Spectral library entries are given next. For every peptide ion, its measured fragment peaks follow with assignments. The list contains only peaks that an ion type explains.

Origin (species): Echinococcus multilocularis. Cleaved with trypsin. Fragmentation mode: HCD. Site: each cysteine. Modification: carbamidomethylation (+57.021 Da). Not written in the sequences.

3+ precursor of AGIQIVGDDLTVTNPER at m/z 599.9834
BEGIN PEAKS
175.119; 30% (y1)
214.156; 10% (a3)
242.149; 29% (b3)
272.125; 4% (int VGD)
288.082; 8% (int GDD)
299.169; 5% (int GIQ)
341.221; 6% (int QIV)
353.179; 4% (b4-NH3)
355.235; 6% (int IQI)
370.209; 21% (b4)
384.186; 19% (y3-NH3)
387.152; 9% (int VGDD)
401.215; 44% (y3)
455.297; 9% (a5)
483.292; 15% (b5)
498.230; 7% (y4-NH3)
515.257; 32% (y4)
582.361; 14% (b6)
598.296; 5% (y5-H2O)
616.304; 100% (y5)
715.370; 52% (y6)
799.401; 4% (y7-NH3)
816.420; 46% (y7)
869.428; 13% (b9)
982.517; 4% (b10)
1198.564; 5% (y11-H2O)
END PEAKS
Confidence in the match: confident

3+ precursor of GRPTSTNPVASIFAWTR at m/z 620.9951
BEGIN PEAKS
158.093; 3% (y1-NH3)
159.092; 6% (imm W)
169.133; 27% (int PV-CO)
171.112; 3% (int VA)
173.128; 8% (int SI-CO)
175.119; 17% (y1)
191.118; 3% (int FA-CO)
197.104; 4% (b2-NH3)
197.128; 10% (int PV)
201.123; 6% (int SI)
214.130; 4% (b2)
219.113; 3% (int FA)
259.139; 5% (y2-NH3)
268.165; 4% (int PVA)
276.167; 7% (y2)
300.658; 3% (b6 2+)
348.676; 5% (b7-H2O 2+)
357.679; 11% (b7 2+)
397.204; 4% (b8-H2O 2+)
397.695; 10% (b8-NH3 2+)
406.207; 28% (b8 2+)
419.225; 3% (int ASIF)
445.216; 5% (y3-NH3)
455.743; 5% (b9 2+)
462.246; 12% (y3)
491.259; 5% (b10 2+)
499.262; 5% (b5)
533.282; 19% (y4)
572.317; 4% (a6)
582.300; 4% (b6-H2O)
600.306; 5% (b6)
680.351; 54% (y5)
686.356; 8% (a7)
697.327; 8% (b7-NH3)
714.352; 100% (b7)
793.433; 9% (y6)
880.464; 30% (y7)
951.504; 75% (y8)
END PEAKS
Confidence in the match: confident

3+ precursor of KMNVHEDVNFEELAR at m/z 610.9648
BEGIN PEAKS
157.133; 36% (int LA-CO)
158.092; 12% (y1-NH3)
175.119; 84% (y1)
185.128; 30% (int LA)
186.124; 12% (int NV-CO)
214.119; 11% (int NV)
229.126; 17% (y2-NH3)
246.092; 16% (int MN)
246.157; 16% (y2)
267.109; 18% (int HE)
297.148; 13% (b5-NH3 2+)
300.156; 19% (y5-H2O 2+)
305.660; 17% (b5 2+)
351.175; 18% (int NVH)
359.241; 54% (y3)
370.182; 19% (b6 2+)
382.135; 20% (int HED)
419.181; 65% (b7-NH3 2+)
427.693; 83% (b7 2+)
456.231; 22% (b4-NH3)
470.269; 27% (y4-H2O)
473.251; 16% (b4)
477.233; 18% (b8 2+)
481.207; 11% (int VHED)
482.219; 12% (int MNVH)
488.283; 93% (y4)
525.740; 16% (b9-NH3 2+)
534.251; 14% (b9 2+)
599.312; 19% (y5-H2O)
617.325; 100% (y5)
679.830; 21% (y11 2+)
764.392; 88% (y6)
837.349; 12% (b7-NH3)
843.396; 12% (y14-NH3 2+)
854.389; 31% (b7)
861.405; 23% (y7-NH3)
878.435; 78% (y7)
953.452; 15% (b8)
977.502; 21% (y8)
1067.488; 16% (b9)
1092.514; 26% (y9)
1221.569; 20% (y10)
END PEAKS
Confidence in the match: confident

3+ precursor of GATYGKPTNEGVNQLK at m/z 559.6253
BEGIN PEAKS
129.066; 17% (b2)
129.102; 100% (y1-H2O)
130.086; 14% (y1-NH3)
136.076; 29% (imm Y)
147.113; 20% (y1)
157.097; 5% (int GV)
159.077; 2% (int EG-CO)
169.061; 3% (int EG-H2O)
171.113; 6% (int PT-CO)
173.092; 3% (int AT)
186.124; 39% (int GK)
187.072; 3% (int EG)
199.107; 11% (int PT)
202.120; 2% (a3)
212.103; 10% (b3-H2O)
226.083; 4% (int NE-H2O)
230.113; 13% (b3)
237.123; 40% (int TY-CO)
243.109; 9% (int NQ)
244.092; 2% (int NE)
247.108; 7% (int TY-H2O)
260.197; 9% (y2)
265.119; 4% (int TY)
313.151; 3% (int PTN)
349.186; 4% (int YGK)
356.193; 3% (int NQL)
370.245; 2% (y3-H2O)
371.231; 4% (y3-NH3)
375.165; 4% (b4-H2O)
388.258; 3% (y3)
399.199; 3% (int GVNQ)
442.194; 4% (int PTNE)
451.244; 7% (y8 2+)
485.276; 4% (y4-NH3)
502.299; 20% (y4)
541.784; 5% (y10-NH3 2+)
550.291; 22% (y10 2+)
598.280; 3% (int PTNEGV)
601.368; 7% (y5)
614.338; 4% (y11 2+)
634.338; 3% (y12-NH3 2+)
642.848; 11% (y12 2+)
658.389; 30% (y6)
724.387; 8% (y13 2+)
769.418; 5% (y7-H2O)
787.434; 10% (y7)
884.449; 2% (y8-NH3)
901.478; 18% (y8)
1002.525; 9% (y9)
1081.563; 4% (y10-H2O)
1082.550; 9% (y10-NH3)
1099.573; 46% (y10)
END PEAKS
Confidence in the match: confident